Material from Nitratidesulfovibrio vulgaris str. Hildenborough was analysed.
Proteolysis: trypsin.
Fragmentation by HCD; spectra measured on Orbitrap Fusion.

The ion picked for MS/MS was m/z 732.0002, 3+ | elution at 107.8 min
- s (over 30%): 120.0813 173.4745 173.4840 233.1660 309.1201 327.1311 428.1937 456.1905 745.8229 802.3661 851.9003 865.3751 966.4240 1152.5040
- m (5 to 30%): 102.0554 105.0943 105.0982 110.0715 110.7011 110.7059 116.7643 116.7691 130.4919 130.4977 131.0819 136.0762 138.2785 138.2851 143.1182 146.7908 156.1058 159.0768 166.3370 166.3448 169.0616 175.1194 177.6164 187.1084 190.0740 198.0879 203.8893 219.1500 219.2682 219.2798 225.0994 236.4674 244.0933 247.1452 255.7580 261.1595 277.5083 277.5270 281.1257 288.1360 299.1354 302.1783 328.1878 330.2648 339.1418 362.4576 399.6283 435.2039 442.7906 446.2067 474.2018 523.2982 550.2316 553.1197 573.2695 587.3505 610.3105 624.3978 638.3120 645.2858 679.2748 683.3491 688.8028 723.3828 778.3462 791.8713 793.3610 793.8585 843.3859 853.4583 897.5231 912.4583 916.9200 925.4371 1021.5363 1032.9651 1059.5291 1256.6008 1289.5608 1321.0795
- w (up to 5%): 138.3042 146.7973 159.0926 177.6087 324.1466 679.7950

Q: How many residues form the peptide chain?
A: 19 residues in total.

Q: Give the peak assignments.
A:
966.42,y8
1152.50,y9
802.37,y13++
120.08,imm. F
851.90,y14++
865.38,y7
327.13,b4-H2O
745.82,y12++
679.27,y5
645.29,y10++
474.20,b5-H2O
925.44,y15++
175.12,y1
435.20,y3
793.86,y13-NH3++
169.06,b2-H2O
778.35,y6
1289.56,y10
916.92,y15-NH3++
550.23,y4
247.15,int(FV)
688.80,y11++
339.14,int(NSH)
843.39,y14-NH3++
110.07,imm. H
159.08,a2
102.06,a1
793.36,y13-H2O++
573.27,b6-H2O
225.10,int(SH)
219.15,int(FV-CO)
187.11,int(SV)
244.09,b3
288.14,int(WT)
679.80,y11-H2O++
159.09,imm. W
324.15,int(HW)

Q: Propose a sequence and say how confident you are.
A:
1. EGGTFVLNSHWTSVEDMER, high

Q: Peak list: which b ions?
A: b3.